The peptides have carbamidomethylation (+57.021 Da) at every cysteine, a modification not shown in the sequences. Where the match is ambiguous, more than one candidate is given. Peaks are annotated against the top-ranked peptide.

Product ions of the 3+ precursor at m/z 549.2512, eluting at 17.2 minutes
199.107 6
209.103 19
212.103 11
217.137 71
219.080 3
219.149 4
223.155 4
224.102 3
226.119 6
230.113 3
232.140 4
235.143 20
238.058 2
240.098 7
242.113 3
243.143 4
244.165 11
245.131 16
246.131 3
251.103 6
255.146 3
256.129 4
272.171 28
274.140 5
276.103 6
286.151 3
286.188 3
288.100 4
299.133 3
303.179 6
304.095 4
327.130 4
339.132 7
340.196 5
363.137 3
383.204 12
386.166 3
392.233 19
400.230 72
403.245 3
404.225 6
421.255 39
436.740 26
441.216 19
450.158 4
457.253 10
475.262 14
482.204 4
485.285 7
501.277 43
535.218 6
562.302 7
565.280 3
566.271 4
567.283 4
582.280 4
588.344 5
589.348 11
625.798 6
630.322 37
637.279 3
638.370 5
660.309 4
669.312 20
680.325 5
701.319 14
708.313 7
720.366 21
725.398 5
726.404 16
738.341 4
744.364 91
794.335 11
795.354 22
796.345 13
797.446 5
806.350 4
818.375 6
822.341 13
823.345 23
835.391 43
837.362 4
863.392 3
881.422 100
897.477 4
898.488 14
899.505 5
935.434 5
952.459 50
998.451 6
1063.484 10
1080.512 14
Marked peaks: 232.140 y2, 303.179 y3, 400.230 y4, 501.277 y5, 630.322 y6, 744.364 y7, 881.422 y8, 441.216 y8 2+, 952.459 y9, 1080.512 y10, 701.319 y13 2+, 245.131 b2, 286.151 y3-NH3, 383.204 y4-NH3, 935.434 y9-NH3, 1063.484 y10-NH3, 669.312 y13-CH4SO 2+, 217.137 a2, 199.107 TP internal, 209.103 AH internal, 219.080 MS internal, 226.119 PAG internal, 276.103 M[Oxidation]Q internal
Best hit: LMSSM[Oxidation]QAHNETPAGR
Match probability: 0.99
Mods: oxidation on M5
Formula: C65H108N22O24S2
Explained intensity: 52%
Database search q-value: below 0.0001
From protein: Dynein heavy chain, cytoplasmic (LMXM_25_0980, E9AXH6)
Protein positions: 2934-2948
Taxon: Leishmania mexicana
Order not fixed by the main ion series: L1-M2, S3-M5, G14-R15

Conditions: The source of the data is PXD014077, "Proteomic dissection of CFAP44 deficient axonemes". Origin (species): Leishmania mexicana MHOM/GT/2001/U1103. Sample conditions: strain: MHOM/GT/2001/U1103 Cas9 T7; material: flagellar skeletons (axonemes) of promastigotes; genotype: parental (Cas9 T7); extract: detergent- and salt-insoluble flagellar skeleton fraction. The proteins were cleaved with trypsin. How were the spectra acquired? On Q Exactive, using HCD.